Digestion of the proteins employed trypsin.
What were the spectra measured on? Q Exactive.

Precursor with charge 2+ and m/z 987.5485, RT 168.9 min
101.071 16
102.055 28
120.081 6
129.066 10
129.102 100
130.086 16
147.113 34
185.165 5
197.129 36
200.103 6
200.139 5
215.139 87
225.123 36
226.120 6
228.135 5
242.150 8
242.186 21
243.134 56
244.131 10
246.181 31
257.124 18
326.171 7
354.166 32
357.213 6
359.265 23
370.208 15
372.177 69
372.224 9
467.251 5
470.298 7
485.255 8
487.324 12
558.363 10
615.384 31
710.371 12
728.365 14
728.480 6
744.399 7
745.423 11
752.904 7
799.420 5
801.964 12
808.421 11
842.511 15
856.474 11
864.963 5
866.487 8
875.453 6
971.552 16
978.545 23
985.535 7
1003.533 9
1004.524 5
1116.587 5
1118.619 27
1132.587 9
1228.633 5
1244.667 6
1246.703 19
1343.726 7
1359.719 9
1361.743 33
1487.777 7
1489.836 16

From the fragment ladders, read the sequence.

The precursor appears at m/z 987.5485 with charge 2+; its neutral mass is 1973.082 Da.

y series, reading in from the C-terminus, initial value water plus a proton (19.018):
y1 147.113: +128.095 = K
y2 246.181: +99.068 = V
y3 359.265: +113.084 = L/I
y4 487.324: +128.059 = Q
y5 558.363: +71.039 = A
y6 615.384: +57.021 = G
y8 842.511: +227.127 = a gap, perhaps A + R, or L/I + N, or Q + V
y9 971.552: +129.041 = E
y10 1118.619: +147.067 = F
y11 1246.703: +128.084 = K
y12 1361.743: +115.040 = D
y13 1489.836: +128.093 = K
MH+ exceeds the last y ion by 484.25, corresponding to residues left unassigned

b series | from N-terminus | start H+ (1.007):
b2 243.134: +242.127 = a gap, perhaps E + L/I, or K + N
b3 372.177: +129.043 = E
b4 485.255: +113.078 = L/I
b 856.474: +371.219 = residues left unassigned
b 1132.587: +276.113 = a gap, perhaps E + F
b 1359.719: +227.132 = a gap, perhaps A + R, or L/I + N, or Q + V
b 1487.777: +128.058 = a gap, perhaps Q, or A + G

From these steps alone: {242.127}ELKDKFE{227.132}GAQLVK. L = Leu or Ile.

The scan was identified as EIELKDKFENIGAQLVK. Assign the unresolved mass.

The gap of 242.127 is EI, calculated 242.127.
The gap of 227.132 is NI, calculated 227.127.
The peptide's calculated mass is 1973.083 Da.

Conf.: almost certain
Peak identities: imm. Q = 101.071, a1 = 102.055, imm. F = 120.081, internal-GA = 129.066, y1-H2O = 129.102, y1-NH3 = 130.086, y1 = 147.113, internal-AQ = 200.103, internal-NI-CO = 200.139, a2 = 215.139, b2-H2O = 225.123, internal-NI = 228.135, internal-QL = 242.150, internal-LK = 242.186, b2 = 243.134, internal-KD = 244.131, y2 = 246.181, internal-GAQ = 257.124, b3-H2O = 354.166, internal-LKD = 357.213, y3 = 359.265, internal-IGAQ = 370.208, b3 = 372.177, internal-KDK = 372.224, b4-H2O = 467.251, y4-NH3 = 470.298, b4 = 485.255, y4 = 487.324, y5 = 558.363, y6 = 615.384, b6-H2O = 710.371, b13^2 = 744.399, y13^2 = 745.423, b14-H2O^2 = 799.420, y14^2 = 801.964, b14^2 = 808.421, y8 = 842.511, b7 = 856.474, b15^2 = 864.963, y15^2 = 866.487, y9 = 971.552, p-H2O^2 = 978.545, b8-H2O = 985.535, y10 = 1118.619, b9 = 1132.587, b10-H2O = 1228.633, y11 = 1246.703, y12-H2O = 1343.726, b11 = 1359.719, y12 = 1361.743, b13 = 1487.777, y13 = 1489.836